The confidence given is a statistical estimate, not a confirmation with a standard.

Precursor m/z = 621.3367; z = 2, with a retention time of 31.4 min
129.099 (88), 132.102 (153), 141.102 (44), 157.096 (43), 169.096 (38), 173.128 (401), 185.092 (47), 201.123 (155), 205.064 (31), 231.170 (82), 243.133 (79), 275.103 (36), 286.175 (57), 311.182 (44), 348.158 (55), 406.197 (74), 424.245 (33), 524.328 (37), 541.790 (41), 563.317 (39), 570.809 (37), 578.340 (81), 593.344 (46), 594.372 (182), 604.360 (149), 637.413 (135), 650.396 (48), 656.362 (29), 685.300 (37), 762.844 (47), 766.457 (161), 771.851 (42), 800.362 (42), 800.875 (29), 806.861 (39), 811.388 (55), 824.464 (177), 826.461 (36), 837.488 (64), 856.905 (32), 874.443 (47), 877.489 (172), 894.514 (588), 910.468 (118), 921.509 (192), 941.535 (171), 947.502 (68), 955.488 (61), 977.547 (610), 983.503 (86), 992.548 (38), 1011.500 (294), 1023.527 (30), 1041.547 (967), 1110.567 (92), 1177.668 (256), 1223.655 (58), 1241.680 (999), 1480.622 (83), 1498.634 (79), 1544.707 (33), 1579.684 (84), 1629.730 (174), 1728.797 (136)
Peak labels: 132.102 is y1; 231.170 is y2; 524.328 is y4; 637.413 is y5; 766.457 is y6; 837.488 is y7; 894.514 is y8; 1041.547 is y9; 570.809 is y10²⁺; 201.123 is b2; 348.158 is b3; 874.443 is b8; 1011.500 is b9; 1110.567 is b10; 877.489 is y8-NH3; 977.547 is y9-CH4SO; 947.502 is b9-CH4SO; 173.128 is a2; 983.503 is a9; 205.064 is int. M[+15.9949]G; 243.133 is int. EL
Putative IDs:
  TVM[+15.9949]GAELRHVL (prob. 0.50)
  TVM[+15.9949]GAEIRHVL (prob. 0.50)
I/L variants: identical fragment masses.
Observed mass: 1240.659 Da

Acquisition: Organism(s): Homo sapiens. Experimental condition: strain: C1R.B*07:02; material: B-lymphoblastoid cells; genotype: transfected with HLA-B*07:02; treatment: uninfected; extract: HLA class I peptides immunopurified with W6/32 antibody; fraction: pool 2. Enzyme: none (no digestion step). For these measurements the instrument was Q Exactive.